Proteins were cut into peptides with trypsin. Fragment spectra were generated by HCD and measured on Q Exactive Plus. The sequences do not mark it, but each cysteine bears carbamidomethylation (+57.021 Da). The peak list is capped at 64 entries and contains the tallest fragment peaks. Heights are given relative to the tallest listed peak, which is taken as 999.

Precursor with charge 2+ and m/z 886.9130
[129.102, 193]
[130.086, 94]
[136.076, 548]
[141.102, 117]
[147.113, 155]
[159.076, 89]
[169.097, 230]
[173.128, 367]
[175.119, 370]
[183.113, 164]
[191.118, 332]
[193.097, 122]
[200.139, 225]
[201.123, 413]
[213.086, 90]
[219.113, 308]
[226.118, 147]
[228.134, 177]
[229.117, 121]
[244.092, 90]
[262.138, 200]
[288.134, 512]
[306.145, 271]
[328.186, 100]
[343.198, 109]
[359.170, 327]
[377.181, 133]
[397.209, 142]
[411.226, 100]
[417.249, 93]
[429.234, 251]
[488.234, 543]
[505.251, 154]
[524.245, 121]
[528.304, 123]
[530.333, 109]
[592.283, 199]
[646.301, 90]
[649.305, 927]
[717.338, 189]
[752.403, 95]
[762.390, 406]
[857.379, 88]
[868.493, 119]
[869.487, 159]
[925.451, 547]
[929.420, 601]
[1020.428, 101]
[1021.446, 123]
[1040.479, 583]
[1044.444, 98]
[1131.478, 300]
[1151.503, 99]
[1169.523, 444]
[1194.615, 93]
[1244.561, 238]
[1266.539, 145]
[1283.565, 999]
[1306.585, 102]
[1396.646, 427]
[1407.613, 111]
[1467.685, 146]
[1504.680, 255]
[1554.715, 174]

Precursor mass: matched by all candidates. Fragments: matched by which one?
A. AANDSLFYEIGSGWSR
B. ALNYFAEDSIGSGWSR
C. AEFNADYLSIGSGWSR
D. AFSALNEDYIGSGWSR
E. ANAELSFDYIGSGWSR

Option D, AFSALNEDYIGSGWSR. Matched fragment ions of the b and y series: 5 for A, 5 for B, 5 for C, 15 for D and 7 for E.

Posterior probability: 0.99
Explained peaks: 136.076 Y immonium | 159.076 internal SA | 175.119 y1 | 191.118 a2 | 200.139 internal LN-CO | 219.113 b2 | 228.134 internal LN | 244.092 internal NE | 288.134 b3-H2O | 306.145 b3 | 359.170 b4-H2O | 377.181 b4 | 505.251 y4 | 592.283 y5 | 649.305 y6 | 762.390 y7 | 925.451 y8 | 1040.479 y9 | 1151.503 y10-H2O | 1169.523 y10 | 1266.539 y11-NH3 | 1283.565 y11 | 1396.646 y12 | 1467.685 y13 | 1554.715 y14